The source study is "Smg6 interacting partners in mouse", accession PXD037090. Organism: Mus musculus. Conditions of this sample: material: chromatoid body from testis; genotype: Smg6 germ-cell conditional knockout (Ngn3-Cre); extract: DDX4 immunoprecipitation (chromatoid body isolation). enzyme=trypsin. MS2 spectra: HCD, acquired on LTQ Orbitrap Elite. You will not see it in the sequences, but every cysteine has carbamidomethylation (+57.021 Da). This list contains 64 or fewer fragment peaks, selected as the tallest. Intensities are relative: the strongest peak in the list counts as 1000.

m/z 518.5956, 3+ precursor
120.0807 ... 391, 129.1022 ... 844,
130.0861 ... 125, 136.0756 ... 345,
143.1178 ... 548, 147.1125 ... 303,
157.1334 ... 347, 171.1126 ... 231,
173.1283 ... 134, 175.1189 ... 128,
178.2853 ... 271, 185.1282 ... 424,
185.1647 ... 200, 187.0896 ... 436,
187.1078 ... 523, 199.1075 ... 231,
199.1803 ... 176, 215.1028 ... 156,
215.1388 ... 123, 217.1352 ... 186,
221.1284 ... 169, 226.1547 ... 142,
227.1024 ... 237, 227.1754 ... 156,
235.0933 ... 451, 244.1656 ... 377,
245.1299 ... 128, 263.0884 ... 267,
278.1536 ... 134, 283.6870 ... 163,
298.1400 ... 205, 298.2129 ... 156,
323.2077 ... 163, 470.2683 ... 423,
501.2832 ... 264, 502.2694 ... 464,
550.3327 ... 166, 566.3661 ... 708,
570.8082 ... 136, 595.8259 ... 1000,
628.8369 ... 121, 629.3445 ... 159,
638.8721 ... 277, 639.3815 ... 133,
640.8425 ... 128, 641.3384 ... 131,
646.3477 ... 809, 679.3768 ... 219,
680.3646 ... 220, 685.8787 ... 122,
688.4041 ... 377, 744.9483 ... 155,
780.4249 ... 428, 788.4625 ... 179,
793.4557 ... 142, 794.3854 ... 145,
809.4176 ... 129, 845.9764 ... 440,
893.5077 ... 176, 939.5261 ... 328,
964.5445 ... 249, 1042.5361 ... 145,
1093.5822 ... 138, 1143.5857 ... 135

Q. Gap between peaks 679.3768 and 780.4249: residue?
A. For a gap of 101.0481, the match is threonine (T), with residue mass 101.0477.

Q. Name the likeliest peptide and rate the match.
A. {"MMTPEALTEAFGKK": "99%"}

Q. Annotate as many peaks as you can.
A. 147.1125 y1; 550.3327 y5; 679.3768 y6; 780.4249 y7; 893.5077 y8; 964.5445 y9; 1093.5822 y10; 595.8259 y11++; 646.3477 y12++; 263.0884 b2; 129.1022 y1-H2O; 130.0861 y1-NH3; 235.0933 a2; 298.1400 internal PEA; 120.0807 imm. F

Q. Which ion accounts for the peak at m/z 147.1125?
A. m/z 147.1125 is identified as y1, representing the last residue (K), charge 1+.

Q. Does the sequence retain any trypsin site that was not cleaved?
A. Yes, 1: after K13.